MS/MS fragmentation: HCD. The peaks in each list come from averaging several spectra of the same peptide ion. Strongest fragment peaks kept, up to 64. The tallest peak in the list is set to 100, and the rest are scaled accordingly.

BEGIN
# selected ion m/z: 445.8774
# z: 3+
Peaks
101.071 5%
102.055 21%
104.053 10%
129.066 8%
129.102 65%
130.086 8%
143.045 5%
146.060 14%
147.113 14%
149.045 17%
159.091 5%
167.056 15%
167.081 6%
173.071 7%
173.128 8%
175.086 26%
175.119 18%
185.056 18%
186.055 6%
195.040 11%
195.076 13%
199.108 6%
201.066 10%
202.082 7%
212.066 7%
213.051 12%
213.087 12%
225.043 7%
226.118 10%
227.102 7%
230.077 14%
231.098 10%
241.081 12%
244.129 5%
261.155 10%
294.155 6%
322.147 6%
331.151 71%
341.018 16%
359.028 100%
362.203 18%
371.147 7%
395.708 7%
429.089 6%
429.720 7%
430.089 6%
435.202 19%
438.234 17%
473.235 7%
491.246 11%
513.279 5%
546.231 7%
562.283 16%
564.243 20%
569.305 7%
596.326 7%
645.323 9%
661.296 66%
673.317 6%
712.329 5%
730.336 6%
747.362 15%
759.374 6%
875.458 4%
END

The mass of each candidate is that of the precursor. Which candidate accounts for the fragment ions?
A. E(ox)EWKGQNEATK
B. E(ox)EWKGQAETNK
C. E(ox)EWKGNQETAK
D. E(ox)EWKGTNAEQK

B = E(ox)EWKGQAETNK.

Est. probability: 99%
Peaks accounted for: 129.102 = y(1)-H2O+, 102.055 = immonium E, 362.203 = y(3)+, 438.234 = y(8)++, 562.283 = y(5)+, 747.362 = y(7)+, 147.113 = y(1)+, 491.246 = y(4)+, 261.155 = y(2)+, 130.086 = y(1)-NH3+, 429.720 = y(8)-NH3++, 473.235 = y(4)-H2O+, 673.317 = y(6)-NH3+, 730.336 = y(7)-NH3+, 101.071 = immonium Q, 159.091 = immonium W, 244.129 = y(2)-NH3+, 875.458 = y(8)+